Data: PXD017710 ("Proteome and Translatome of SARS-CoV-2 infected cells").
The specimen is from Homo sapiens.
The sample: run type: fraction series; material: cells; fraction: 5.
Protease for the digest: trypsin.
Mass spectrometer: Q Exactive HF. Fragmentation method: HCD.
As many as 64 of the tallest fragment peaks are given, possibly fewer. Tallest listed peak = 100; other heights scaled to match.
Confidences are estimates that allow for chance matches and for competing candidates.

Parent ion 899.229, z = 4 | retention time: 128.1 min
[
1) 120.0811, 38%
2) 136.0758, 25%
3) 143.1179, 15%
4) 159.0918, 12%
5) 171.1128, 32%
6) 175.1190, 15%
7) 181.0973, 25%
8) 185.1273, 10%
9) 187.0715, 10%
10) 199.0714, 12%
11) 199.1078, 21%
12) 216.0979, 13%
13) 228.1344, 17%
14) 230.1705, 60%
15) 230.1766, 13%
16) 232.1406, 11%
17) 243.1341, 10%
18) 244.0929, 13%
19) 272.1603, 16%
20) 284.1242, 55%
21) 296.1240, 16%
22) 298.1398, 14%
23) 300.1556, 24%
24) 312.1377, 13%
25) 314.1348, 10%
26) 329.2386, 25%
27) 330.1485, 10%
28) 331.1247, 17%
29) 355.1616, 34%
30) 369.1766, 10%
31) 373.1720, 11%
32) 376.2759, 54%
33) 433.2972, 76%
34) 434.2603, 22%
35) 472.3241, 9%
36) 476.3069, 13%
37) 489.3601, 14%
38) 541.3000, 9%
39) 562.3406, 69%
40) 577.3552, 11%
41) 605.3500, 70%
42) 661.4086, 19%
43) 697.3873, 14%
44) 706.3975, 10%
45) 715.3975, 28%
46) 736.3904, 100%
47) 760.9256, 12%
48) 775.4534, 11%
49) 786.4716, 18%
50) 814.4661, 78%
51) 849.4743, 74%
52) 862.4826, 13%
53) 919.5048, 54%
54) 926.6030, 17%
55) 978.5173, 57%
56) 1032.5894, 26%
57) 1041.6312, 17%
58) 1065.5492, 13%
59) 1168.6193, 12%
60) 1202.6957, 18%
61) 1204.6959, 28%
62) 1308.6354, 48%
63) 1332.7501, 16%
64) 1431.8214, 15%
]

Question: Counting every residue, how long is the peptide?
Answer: Peptide length = 30 residues.

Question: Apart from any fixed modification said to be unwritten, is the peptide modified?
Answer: Yes, the peptide is modified: a TMT 6/10/11-plex tag on the N-terminus and a TMT 6/10/11-plex tag on K30.

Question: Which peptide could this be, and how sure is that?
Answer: {"(+229.16)-VFEMIESQDPTMIGVAVDTVGILGSNVEGK(+229.16)": "confident"}

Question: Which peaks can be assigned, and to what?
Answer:
ion	m/z
b_4	736.3904
y_2	433.2972
b_5	849.4743
b_3	605.3500
y_3	562.3406
tag ion	230.1705
b_6	978.5173
y_1	376.2759
y_7	919.5048
b_9	1308.6354
F immonium	120.0811
internal IG	171.1128
y_8	1032.5894
internal PT-H2O	181.0973
b_1	329.2386
internal PT	199.1078
y_4	661.4086
y_10	1202.6957
internal SQD	331.1247
internal GVA	228.1344
internal DPT-H2O	296.1240
internal IG-CO	143.1179
internal SQ	216.0979
y_6	862.4826
b_2	476.3069
internal PTM-H2O	312.1377
internal QD	244.0929
b_7	1065.5492
a_3	577.3552
internal DTVG	373.1720
y_5	775.4534
internal PTM	330.1485
internal DPT	314.1348
internal EG	187.0715
internal IE	243.1341